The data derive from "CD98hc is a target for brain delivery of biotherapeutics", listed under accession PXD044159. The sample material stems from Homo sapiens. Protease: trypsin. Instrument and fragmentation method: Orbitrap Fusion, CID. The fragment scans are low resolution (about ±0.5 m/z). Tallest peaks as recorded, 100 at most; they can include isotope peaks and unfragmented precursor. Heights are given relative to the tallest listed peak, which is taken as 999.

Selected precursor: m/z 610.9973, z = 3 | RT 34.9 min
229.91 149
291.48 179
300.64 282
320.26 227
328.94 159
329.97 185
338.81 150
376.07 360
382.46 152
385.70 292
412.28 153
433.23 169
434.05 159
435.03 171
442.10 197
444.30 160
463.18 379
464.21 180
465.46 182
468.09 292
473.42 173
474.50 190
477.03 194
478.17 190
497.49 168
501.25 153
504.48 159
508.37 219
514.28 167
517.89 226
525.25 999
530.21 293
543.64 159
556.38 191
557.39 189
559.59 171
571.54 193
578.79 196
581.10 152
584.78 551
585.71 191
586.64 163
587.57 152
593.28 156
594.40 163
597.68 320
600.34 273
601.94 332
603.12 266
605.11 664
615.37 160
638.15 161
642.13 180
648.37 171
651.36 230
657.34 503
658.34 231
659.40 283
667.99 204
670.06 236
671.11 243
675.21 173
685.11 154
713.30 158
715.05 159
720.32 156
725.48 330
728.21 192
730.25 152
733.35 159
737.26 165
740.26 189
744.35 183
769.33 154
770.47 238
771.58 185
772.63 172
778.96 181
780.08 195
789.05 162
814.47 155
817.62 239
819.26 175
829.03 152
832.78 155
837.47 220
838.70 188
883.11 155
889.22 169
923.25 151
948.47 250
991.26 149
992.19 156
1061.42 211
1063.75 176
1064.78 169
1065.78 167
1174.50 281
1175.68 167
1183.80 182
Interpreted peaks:
376.07 → y1
463.18 → y2
600.34 → y3
657.34 → y4
770.47 → y5
651.36 → y9++
737.26 → y11++
530.21 → b3
659.40 → b4
819.26 → b5
948.47 → b6
1061.42 → b7
1174.50 → b8
685.11 → b10++
605.11 → precursor-H2O+++
658.34 → y4 isotope
1175.68 → b8 isotope
Matches:
1. K[TMT6plex]GDEC[Carbamidomethyl]ELLGHSK[TMT6plex] - fairly high, 85%
2. [TMT6plex]-KGDEC[Carbamidomethyl]ELLGHSK[TMT6plex] - very low, 10%
The peaks do not settle the modification site.
Calculated monoisotopic mass: 1829.9711 Da
Error: -0.6 ppm
Intensity explained: 23%
Backbone bonds with an ion: 10 of 11
Protein match: Elongation factor Tu, mitochondrial (TUFM, P49411)
Position in protein: 289-300
Observed mass: 1829.970 Da
Residues whose order the peaks leave open: G2-D3